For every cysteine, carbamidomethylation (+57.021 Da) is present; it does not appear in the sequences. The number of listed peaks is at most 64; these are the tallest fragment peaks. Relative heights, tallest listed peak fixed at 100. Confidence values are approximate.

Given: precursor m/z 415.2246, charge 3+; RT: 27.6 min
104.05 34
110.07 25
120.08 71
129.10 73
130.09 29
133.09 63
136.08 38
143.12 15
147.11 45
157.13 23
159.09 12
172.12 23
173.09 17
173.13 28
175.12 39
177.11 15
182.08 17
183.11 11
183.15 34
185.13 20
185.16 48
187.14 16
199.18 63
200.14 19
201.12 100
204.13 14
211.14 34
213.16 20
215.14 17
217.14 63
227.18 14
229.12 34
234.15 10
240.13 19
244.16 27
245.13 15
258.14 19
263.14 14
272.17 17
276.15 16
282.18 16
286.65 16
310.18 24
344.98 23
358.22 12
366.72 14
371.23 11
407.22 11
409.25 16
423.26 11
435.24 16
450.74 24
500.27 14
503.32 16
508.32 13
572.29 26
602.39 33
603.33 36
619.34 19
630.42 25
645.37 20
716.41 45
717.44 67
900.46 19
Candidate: MLVSAGIHYPR
Confidence: very high, 99%
Mods: none
Chemical formula: C56H90N16O14S
Explained intensity: 23%
Bonds covered: 7 of 10
Precursor neutral mass: 1242.652 Da
Order not fixed by the main ion series: M1-L2, A5-I7
Ion assignments: 104.05 = imm M | 110.07 = imm H | 136.08 = imm Y | 175.12 = y1 | 217.14 = a2 | 240.13 = internal VSA-H2O | 245.13 = b2 | 258.14 = internal VSA | 272.17 = y2 | 286.65 = y4++ | 371.23 = internal LVSA | 407.22 = y7++ | 435.24 = y3 | 450.74 = y8++ | 500.27 = y9++ | 572.29 = y4 | 900.46 = y8

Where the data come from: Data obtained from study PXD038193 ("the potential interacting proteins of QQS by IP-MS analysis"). The sample is from Arabidopsis thaliana. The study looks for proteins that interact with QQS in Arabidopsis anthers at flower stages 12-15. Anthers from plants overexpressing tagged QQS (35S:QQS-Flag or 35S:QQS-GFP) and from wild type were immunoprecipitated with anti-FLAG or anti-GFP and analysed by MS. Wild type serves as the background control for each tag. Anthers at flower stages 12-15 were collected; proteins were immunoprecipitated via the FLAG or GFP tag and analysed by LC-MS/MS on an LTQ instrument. The digest was prepared with trypsin. Instrument: LTQ; fragmentation: HCD.